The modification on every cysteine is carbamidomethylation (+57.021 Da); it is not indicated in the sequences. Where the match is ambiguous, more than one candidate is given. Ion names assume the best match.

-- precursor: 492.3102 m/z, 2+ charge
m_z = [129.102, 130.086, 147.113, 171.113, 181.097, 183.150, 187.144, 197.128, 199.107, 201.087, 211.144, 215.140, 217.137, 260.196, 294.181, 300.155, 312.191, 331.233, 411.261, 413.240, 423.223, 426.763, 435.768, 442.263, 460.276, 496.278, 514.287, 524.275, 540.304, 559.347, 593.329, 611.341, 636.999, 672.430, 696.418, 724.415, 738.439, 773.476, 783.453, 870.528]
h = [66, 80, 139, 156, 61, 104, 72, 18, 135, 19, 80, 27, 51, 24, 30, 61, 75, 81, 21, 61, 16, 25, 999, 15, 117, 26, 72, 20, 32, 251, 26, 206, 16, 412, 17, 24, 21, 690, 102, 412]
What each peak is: 147.113 [y(1) +K], 260.196 [y(2) +I], 331.233 [y(3) +A], 460.276 [y(4) +E], 559.347 [y(5) +V], 672.430 [y(6) +L], 773.476 [y(7) +T], 870.528 [y(8) +P], 435.768 [y(8)^2], 211.144 [b(2) +IP], 312.191 [b(3) +T], 129.102 [y(1)-H2O], 130.086 [y(1)-NH3], 442.263 [y(4)-H2O], 426.763 [y(8)-H2O^2], 294.181 [b(3)-H2O], 183.150 [a(2)], 171.113 [internal-PT-CO], 181.097 [internal-PT-H2O], 187.144 [internal-TL-CO], 197.128 [internal-TL-H2O], 199.107 [internal-PT], 201.087 [internal-EA], 215.140 [internal-TL], 300.155 [internal-VEA], 411.261 [internal-PTLV], 413.240 [internal-LVEA], 540.304 [internal-PTLVE], 611.341 [internal-PTLVEA]
Rank 1: IPTLVEAIK, confident, 99%
Chemical formula: C46H82N10O13; Monoisotopic mass: 982.6063 Da; Backbone bonds with an ion: 8 of 8; Taxon: Homo sapiens

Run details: Sample: Homo sapiens. Fragmentation method: HCD.